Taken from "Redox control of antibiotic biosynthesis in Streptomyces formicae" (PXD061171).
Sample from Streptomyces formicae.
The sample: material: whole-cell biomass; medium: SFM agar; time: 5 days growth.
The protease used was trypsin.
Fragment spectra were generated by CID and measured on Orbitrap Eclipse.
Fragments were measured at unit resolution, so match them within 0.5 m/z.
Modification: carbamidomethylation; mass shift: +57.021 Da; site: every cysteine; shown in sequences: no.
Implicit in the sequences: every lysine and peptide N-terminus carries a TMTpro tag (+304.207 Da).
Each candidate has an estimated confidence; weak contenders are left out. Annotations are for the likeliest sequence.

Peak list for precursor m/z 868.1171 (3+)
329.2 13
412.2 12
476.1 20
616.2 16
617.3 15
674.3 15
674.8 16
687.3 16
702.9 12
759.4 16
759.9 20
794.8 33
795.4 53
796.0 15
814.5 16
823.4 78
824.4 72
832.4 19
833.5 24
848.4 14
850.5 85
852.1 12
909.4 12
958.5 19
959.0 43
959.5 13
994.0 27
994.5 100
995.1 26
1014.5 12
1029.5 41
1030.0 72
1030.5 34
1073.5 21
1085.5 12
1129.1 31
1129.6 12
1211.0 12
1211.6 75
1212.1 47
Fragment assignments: 329.2 = y2+ +FY, 616.2 = y5+ +ASE, 687.3 = y6+ +A, 1014.5 = y9+ +LDV, 1085.5 = y10+ +A, 823.4 = b5+, 702.9 = b11++, 759.9 = b12++ +L, 794.8 = b13++ +A, 909.4 = b15++ +LD, 959.0 = b16++ +V, 994.5 = b17++ +A, 1030.0 = b18++ +A, 1073.5 = b19++ +S, 1211.6 = b21++ +EF
Proposed peptide: QAGYVPGEQIGLALDVAASEFY
Reliability: 0.90
Formula: C113[13C]7H181N25[15N]2O37 | Monoisotopic mass: 2601.3287 Da | Error: +0.3 ppm | Intensity explained: 45% | Bonds covered: 11 of 21 | Protein match: Enolase (eno, A0A291Q9C5) | Species: Streptomyces formicae | Residues whose order the peaks leave open: Q1-V5, P6-G11, L14-D15